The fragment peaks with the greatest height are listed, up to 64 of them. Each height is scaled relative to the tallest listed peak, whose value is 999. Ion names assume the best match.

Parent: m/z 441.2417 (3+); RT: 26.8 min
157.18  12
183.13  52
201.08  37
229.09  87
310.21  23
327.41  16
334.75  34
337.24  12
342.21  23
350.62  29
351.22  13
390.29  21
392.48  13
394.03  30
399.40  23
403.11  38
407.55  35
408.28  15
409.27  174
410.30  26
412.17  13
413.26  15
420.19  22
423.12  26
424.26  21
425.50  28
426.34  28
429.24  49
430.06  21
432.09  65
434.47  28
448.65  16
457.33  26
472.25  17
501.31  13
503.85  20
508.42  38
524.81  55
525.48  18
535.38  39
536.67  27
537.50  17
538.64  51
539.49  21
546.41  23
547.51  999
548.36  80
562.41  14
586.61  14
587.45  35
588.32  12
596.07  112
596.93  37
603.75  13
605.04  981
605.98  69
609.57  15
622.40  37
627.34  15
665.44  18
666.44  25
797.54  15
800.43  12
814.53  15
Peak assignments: y(2) = 310.21; y(3) = 409.27; y(4) = 508.42; y(5) = 622.40; y(8)²⁺ = 503.85; y(9)²⁺ = 547.51; y(10)²⁺ = 605.04; b(2) = 229.09; b(8)²⁺ = 457.33; y(10)-H2O²⁺ = 596.07; a(2) = 201.08; y(3) M+1 = 410.30
Match: LDSRLDNVVYK - 0.99
Calculated mass: 1320.7038 Da; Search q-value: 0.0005; From protein: Small ribosomal subunit protein uS4 (rpsD, P21466); Protein's organism: Bacillus subtilis; Measured neutral mass: 1320.703 Da; Residues the ladder does not order: R4-D6, Y10-K11

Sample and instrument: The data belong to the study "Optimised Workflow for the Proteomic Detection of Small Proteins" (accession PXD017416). Material from Bacillus subtilis subsp. subtilis str. 168 was analysed. Sample conditions: strain: 168 trp+; material: cells (intracellular proteins); extract: Lys-C digest; method: LTQ Orbitrap Elite, CID. MS2 fragmentation method: CID. Expect fragment mass errors of up to 0.5 m/z.